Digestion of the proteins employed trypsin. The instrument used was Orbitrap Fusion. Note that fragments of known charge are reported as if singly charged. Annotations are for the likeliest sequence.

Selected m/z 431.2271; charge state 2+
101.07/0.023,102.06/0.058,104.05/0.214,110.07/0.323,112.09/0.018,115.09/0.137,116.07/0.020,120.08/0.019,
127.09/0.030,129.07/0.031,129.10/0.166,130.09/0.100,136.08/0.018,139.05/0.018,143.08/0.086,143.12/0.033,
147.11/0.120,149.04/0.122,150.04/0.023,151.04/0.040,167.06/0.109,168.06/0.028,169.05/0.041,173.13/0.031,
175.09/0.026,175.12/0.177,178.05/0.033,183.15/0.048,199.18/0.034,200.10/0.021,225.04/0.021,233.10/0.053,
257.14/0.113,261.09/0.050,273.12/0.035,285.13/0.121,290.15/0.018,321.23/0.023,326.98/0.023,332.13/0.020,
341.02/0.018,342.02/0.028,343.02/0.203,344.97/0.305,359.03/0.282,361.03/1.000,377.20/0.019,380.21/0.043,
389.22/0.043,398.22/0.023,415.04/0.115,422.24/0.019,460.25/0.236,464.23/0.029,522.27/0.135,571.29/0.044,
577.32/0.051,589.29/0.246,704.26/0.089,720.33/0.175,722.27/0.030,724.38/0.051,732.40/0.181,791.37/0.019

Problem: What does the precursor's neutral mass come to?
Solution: The neutral mass is 860.440 Da, from (m/z − 1.00728) × 2.

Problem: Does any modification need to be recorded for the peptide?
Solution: No.

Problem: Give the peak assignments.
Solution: y1 +K (147.11); y3 +TE (377.20); y4 +S (464.23); y5 +L (577.32); y6 +F (724.38); b2 +HF (285.13); b3 +L (398.22); y1-H2O (129.10); y1-NH3 (130.09); b3-H2O (380.21); a2 (257.14); imm. E (102.06); imm. H (110.07); imm. F (120.08)

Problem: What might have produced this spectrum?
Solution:
#1 HFLSTEK | 0.99

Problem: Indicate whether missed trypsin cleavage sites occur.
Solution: It has none.

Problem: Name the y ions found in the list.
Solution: y1, y3, y4, y5 and y6.

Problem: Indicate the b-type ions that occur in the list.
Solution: b2 and b3.